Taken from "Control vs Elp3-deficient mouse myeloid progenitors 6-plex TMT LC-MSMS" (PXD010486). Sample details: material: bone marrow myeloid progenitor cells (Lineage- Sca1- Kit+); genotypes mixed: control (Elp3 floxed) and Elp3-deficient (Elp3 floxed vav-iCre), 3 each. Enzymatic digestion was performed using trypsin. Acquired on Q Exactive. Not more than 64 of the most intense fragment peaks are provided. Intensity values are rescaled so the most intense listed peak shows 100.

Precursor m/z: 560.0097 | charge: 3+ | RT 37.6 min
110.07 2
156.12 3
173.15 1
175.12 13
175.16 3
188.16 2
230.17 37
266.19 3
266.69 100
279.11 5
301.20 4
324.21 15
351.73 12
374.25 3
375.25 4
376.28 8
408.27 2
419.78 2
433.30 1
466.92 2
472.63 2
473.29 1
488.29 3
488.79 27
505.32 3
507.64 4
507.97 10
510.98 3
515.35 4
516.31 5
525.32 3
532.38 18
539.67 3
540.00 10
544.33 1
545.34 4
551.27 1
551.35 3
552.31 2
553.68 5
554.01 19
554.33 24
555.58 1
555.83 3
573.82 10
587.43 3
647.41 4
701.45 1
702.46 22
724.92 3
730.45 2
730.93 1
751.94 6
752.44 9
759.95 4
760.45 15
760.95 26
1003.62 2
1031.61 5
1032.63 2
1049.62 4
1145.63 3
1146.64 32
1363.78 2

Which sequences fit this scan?
[+229.1629]-K[+229.1629]DISEN[+0.9840]K[+229.1629]R
Probability: 95%

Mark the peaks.
175.12 y1, 532.38 y2, 266.69 y2²⁺, 647.41 y3, 324.21 y3²⁺, 488.79 y6²⁺, 587.43 b1, 702.46 b2, 351.73 b2²⁺, 408.27 b3²⁺, 1031.61 b5, 516.31 b5²⁺, 1146.64 b6, 573.82 b6²⁺, 515.35 y2-NH3, 1003.62 a5, 554.01 precursor-H2O³⁺, 554.33 precursor-NH3³⁺, 230.17 whole tag